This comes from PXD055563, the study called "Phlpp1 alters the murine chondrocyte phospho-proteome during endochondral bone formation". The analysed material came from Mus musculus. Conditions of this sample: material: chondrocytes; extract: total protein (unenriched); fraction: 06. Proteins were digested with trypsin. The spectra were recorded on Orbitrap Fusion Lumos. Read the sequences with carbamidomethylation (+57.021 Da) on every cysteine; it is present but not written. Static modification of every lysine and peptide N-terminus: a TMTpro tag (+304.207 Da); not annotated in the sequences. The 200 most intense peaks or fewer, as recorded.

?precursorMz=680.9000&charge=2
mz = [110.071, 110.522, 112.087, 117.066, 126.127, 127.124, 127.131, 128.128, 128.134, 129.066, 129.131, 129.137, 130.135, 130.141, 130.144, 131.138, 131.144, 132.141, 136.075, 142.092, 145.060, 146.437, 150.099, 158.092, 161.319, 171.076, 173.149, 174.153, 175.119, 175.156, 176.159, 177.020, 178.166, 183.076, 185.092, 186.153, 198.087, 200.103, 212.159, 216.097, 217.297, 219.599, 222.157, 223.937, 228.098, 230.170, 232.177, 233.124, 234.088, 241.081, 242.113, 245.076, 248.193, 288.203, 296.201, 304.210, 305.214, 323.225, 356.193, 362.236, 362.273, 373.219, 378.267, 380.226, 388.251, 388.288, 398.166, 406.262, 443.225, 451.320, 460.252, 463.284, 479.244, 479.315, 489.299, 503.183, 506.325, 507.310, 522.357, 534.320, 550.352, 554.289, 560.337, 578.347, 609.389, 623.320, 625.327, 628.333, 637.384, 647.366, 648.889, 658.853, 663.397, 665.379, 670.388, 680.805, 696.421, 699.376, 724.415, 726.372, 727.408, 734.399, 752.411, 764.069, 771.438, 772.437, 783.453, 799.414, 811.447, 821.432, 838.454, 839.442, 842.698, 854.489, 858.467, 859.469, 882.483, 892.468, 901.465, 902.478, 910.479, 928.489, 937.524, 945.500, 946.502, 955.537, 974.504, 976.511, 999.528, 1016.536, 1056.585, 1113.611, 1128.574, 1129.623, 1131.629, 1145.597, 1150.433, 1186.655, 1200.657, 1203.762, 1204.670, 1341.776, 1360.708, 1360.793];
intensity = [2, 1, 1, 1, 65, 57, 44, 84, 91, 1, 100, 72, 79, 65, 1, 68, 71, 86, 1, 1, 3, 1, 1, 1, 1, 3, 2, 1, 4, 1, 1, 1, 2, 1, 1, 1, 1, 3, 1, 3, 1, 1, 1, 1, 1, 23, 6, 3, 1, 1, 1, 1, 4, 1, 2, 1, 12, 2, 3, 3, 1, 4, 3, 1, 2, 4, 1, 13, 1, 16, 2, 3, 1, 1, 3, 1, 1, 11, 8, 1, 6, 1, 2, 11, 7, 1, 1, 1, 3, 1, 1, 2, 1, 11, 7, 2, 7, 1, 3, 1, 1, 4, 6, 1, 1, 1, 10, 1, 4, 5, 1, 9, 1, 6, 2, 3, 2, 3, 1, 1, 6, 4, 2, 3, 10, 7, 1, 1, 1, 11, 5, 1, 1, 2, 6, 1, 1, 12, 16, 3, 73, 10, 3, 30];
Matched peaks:
126.127	tag reporter
127.124	tag reporter
127.131	tag reporter
128.128	tag reporter
128.134	tag reporter
129.131	tag reporter
129.137	tag reporter
130.135	tag reporter
130.141	tag reporter
130.144	tag reporter
131.138	tag reporter
131.144	tag reporter
132.141	tag reporter
305.214	cleaved tag
378.267	a1
406.262	b1
451.320	y1
479.315	a2
489.299	b2-H2O
507.310	b2
522.357	y2
550.352	a3
560.337	b3-H2O
578.347	b3
609.389	y3
637.384	a4
647.366	b4-H2O
665.379	b4
696.421	y4
724.415	a5
734.399	b5-H2O
752.411	b5
783.453	y5
811.447	a6
821.432	b6-H2O
839.442	b6
854.489	y6
882.483	a7
892.468	b7-H2O
910.479	b7
937.524	y7-H2O
955.537	y7
1360.793	prec
Plausible peptides:
* TTASSSAK - very strong
PTMs: only the fixed ones; Molecular formula: C45[13C]14H103N11[15N]4O20; Error: -0.0 ppm; Share of listed intensity explained: 78%; Bond coverage: 7 of 7; Protein's organism: Mus musculus; Precursor neutral mass: 1359.785 Da